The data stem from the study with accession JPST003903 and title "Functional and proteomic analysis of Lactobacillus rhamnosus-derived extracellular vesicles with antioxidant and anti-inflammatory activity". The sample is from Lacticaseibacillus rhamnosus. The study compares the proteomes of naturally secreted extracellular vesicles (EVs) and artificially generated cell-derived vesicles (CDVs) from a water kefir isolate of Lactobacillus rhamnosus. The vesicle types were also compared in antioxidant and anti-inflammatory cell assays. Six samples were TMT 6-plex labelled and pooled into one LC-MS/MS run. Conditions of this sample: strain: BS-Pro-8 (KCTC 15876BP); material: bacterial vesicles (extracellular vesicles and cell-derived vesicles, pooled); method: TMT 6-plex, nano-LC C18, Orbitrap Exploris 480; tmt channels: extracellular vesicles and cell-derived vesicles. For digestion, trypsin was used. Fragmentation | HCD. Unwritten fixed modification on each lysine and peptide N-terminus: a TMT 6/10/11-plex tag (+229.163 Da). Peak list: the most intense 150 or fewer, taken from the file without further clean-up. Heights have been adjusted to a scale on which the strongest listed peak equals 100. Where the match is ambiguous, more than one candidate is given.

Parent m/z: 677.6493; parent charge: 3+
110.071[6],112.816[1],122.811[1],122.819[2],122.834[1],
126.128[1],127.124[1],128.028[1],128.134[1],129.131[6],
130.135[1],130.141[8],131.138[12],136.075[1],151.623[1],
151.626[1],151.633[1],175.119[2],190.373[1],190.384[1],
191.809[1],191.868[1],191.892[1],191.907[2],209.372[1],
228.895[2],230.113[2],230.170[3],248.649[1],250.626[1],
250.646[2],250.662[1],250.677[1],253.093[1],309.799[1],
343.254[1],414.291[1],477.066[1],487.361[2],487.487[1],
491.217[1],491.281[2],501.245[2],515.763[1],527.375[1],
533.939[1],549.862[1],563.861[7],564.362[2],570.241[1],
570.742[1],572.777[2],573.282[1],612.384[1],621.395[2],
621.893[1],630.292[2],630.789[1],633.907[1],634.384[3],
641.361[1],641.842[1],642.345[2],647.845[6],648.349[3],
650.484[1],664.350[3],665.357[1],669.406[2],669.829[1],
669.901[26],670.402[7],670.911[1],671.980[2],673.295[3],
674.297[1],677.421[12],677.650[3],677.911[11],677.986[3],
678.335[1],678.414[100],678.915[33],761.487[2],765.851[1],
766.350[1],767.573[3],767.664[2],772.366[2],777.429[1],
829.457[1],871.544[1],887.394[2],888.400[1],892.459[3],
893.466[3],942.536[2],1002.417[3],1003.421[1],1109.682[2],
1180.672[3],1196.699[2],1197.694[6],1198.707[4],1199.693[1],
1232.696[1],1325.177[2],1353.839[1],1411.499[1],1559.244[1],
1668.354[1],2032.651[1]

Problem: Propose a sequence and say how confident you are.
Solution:
- FTGEIDHDDVGDYYR, probability 99%

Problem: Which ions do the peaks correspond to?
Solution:
- immonium H, 110.071
- reporter, 126.128
- reporter, 127.124
- reporter, 128.134
- reporter, 129.131
- reporter, 130.135
- reporter, 130.141
- reporter, 131.138
- immonium Y, 136.075
- y1, 175.119
- cleaved tag, 230.170
- y3, 501.245
- y9²⁺, 570.241
- y9²⁺ isotope, 570.742
- b8²⁺, 572.777
- b8²⁺ isotope, 573.282
- b9²⁺, 630.292
- b9²⁺ isotope, 630.789
- b4, 664.350
- b4 isotope, 665.357
- p-NH3³⁺, 671.980
- y5, 673.295
- y5 isotope, 674.297
- p³⁺, 677.650
- p³⁺ isotope, 677.986
- b12²⁺, 765.851
- b12²⁺ isotope, 766.350
- y6, 772.366
- b5, 777.429
- y7, 887.394
- y7 isotope, 888.400
- b6, 892.459
- b6 isotope, 893.466
- y8, 1002.417
- y8 isotope, 1003.421

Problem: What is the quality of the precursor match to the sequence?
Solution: Calc. m/z 677.6480, error +2.0 ppm.

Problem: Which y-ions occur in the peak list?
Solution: y1, y3, y5, y6, y7, y8 and y9.